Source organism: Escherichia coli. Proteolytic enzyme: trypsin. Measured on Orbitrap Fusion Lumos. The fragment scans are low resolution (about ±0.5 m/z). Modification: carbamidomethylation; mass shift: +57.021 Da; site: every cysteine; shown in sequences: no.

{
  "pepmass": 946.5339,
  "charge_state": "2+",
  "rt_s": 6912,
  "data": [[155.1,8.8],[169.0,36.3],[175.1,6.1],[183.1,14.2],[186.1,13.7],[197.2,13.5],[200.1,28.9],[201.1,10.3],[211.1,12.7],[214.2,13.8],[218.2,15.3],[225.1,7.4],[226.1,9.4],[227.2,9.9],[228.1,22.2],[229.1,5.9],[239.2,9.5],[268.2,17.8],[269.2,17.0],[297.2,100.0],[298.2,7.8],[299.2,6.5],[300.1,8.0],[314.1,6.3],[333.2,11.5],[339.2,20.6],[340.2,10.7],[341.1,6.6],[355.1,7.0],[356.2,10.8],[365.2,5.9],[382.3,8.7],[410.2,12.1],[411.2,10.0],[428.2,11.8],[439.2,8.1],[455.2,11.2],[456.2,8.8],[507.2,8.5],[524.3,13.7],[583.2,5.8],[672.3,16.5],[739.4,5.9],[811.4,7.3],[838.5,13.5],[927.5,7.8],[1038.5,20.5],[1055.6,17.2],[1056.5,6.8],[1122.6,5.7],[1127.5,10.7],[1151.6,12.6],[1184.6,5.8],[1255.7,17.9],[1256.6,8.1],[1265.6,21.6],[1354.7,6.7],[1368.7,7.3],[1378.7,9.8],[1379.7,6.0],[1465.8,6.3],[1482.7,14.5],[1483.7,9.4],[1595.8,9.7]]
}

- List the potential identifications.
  {"PAQINIAEVRKPELDAK": "99%"}

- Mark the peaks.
  m/z 169.0: b2
m/z 200.1: y2-H2O
m/z 218.2: y2
m/z 297.2: b3
m/z 333.2: y3
m/z 382.3: a4
m/z 410.2: b4
m/z 428.2: y4-H2O
m/z 507.2: b5-NH3
m/z 524.3: b5
m/z 672.3: y6
m/z 1038.5: y9-NH3
m/z 1055.6: y9
m/z 1056.5: y9+i
m/z 1184.6: y10
m/z 1255.7: y11
m/z 1256.6: y11+i
m/z 1368.7: y12
m/z 1465.8: y13-NH3
m/z 1482.7: y13
m/z 1483.7: y13+i
m/z 1595.8: y14